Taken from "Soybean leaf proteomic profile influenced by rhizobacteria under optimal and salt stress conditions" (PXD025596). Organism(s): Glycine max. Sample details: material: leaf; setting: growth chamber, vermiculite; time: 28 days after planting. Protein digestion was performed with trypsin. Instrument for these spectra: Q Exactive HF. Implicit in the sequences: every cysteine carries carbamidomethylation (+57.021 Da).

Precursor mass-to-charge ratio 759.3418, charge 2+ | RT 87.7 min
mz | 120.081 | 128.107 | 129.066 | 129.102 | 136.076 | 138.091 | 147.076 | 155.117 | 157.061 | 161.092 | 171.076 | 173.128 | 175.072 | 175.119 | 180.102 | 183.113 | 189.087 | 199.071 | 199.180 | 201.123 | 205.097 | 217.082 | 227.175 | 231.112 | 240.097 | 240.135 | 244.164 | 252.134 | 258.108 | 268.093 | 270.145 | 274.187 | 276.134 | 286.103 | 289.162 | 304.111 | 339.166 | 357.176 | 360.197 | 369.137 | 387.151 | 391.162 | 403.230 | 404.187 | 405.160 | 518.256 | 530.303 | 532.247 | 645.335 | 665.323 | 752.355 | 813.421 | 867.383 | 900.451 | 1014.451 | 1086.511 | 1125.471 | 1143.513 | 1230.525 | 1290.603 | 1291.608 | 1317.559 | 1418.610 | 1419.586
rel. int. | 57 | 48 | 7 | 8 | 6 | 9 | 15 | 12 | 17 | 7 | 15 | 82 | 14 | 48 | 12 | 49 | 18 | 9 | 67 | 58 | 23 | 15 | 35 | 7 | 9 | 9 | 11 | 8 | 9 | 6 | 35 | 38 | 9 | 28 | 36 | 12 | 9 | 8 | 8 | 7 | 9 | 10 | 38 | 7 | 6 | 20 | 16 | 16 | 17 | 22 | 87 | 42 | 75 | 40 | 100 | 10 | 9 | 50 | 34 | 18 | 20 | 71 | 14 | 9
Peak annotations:
120.081: Imm-F
147.076: SS-28 internal
157.061: SS-18 internal
161.092: TS-28 internal
171.076: TS-18 internal
173.128: a2
175.072: SS internal
175.119: y1
183.113: b2-18
189.087: TS internal
199.071: SE-18 internal
201.123: b2
217.082: SE internal
270.145: b3-18
274.187: y2
286.103: SSE-18 internal
304.111: SSE internal
357.176: b4-18
403.230: y3
405.160: TSSE internal
518.256: y4
665.323: y5
752.355: y6
867.383: y7
1014.451: y8
1230.525: y10
1317.559: y11
1418.610: y12
Peptide matches: {"VTSSEFDSFDEVR": 0.99}
PTMs: none
Elemental formula: C65H96N16O26
Error: +0.6 ppm
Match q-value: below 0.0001
Source protein: Lipoxygenase (VLXC, A0A0R0IYE6)
Location: 304-316
Protein's organism: Glycine max
Residues the ladder does not order: S4-E5